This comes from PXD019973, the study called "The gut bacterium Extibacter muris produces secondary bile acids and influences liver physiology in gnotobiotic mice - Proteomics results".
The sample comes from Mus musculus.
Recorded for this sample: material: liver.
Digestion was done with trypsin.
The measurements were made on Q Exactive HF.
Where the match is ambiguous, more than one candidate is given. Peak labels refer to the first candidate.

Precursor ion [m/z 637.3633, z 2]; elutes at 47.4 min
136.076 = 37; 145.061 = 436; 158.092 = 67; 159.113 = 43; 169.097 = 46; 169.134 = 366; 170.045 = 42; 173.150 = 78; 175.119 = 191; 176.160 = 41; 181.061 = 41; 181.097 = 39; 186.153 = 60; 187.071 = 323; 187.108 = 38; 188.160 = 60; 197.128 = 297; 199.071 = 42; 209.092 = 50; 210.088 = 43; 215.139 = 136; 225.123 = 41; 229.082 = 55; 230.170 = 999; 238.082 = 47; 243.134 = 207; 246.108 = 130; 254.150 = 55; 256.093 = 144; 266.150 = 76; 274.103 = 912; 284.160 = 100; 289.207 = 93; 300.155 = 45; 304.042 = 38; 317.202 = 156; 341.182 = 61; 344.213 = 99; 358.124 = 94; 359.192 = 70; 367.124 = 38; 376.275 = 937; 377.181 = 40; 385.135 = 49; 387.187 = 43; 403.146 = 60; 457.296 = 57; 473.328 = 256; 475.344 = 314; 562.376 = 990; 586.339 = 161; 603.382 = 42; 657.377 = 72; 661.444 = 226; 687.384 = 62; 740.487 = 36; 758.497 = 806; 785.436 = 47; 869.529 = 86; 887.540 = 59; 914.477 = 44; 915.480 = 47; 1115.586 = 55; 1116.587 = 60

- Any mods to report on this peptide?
  Yes, it carries a TMT 6/10/11-plex tag on K10.

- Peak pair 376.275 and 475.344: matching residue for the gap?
  The interval measures 99.069 and matches valine (V), residue mass 99.068.

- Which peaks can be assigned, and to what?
  376.275 → y1
475.344 → y2
562.376 → y3
661.444 → y4
758.497 → y5
887.540 → y6
145.061 → b2
274.103 → b3
387.187 → b4
740.487 → y5-H2O
869.529 → y6-H2O
256.093 → b3-H2O
246.108 → a3
359.192 → a4
159.113 → internal VS-CO
169.097 → internal VS-H2O
169.134 → internal PV-CO
187.071 → internal GE
187.108 → internal VS
197.128 → internal PV
215.139 → internal EI-CO
225.123 → internal EI-H2O
243.134 → internal EI
266.150 → internal PVS-H2O
284.160 → internal PVS
300.155 → internal GEI
230.170 → tag ion

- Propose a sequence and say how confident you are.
  SGEIEPVSVK(tmt)
Confidence: confident

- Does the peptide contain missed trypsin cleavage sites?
  Missed cleavages: none.

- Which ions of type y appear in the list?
  y1, y2, y3, y4, y5 and y6.

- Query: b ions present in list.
  b2, b3 and b4.